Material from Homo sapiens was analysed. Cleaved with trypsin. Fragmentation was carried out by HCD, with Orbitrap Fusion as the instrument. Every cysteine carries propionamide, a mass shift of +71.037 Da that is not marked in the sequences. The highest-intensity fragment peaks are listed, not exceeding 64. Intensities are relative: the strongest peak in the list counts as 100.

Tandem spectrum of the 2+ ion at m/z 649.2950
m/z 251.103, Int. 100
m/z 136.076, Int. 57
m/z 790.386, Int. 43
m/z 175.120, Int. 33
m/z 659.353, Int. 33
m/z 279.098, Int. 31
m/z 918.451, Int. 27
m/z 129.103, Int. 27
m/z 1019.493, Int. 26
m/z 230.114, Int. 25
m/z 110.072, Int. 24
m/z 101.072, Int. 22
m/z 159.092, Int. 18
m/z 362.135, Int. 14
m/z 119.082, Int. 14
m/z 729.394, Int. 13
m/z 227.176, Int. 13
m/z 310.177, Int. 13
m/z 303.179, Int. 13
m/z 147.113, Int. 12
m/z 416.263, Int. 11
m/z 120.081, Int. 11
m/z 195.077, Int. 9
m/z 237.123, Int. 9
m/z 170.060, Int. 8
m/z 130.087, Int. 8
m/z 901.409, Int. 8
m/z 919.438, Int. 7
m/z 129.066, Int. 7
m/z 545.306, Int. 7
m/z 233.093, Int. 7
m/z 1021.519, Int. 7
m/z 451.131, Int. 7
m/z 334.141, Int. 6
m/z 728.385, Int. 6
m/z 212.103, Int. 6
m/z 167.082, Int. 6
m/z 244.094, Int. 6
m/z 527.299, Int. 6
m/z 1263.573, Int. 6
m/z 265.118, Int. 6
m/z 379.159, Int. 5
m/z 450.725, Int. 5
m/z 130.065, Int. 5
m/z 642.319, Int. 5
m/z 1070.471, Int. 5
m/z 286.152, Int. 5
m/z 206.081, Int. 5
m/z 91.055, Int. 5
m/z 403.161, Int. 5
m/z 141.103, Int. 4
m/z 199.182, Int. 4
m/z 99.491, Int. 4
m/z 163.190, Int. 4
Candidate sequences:
* DYTQMNELQR (0.90)
Molecular formula: C53H84N16O20S | Error: -1.1 ppm | Intensity explained: 63% | Bond coverage: 8 of 9 | Species: Homo sapiens | Observed mass: 1296.575 Da
Identified fragments: 175.120 y1 +R | 303.179 y2 +Q | 416.263 y3 +L | 545.306 y4 +E | 659.353 y5 +N | 790.386 y6 +M | 918.451 y7 +Q | 1019.493 y8 +T | 279.098 b2 +DY | 286.152 y2-NH3 | 527.299 y4-H2O | 642.319 y5-NH3 | 450.725 y7-H2O 2+ | 362.135 b3-H2O | 251.103 a2 | 212.103 internal-TQ-H2O | 230.114 internal-TQ | 237.123 internal-YT-CO | 244.094 internal-NE | 265.118 internal-YT | 101.072 immonium Q | 136.076 immonium Y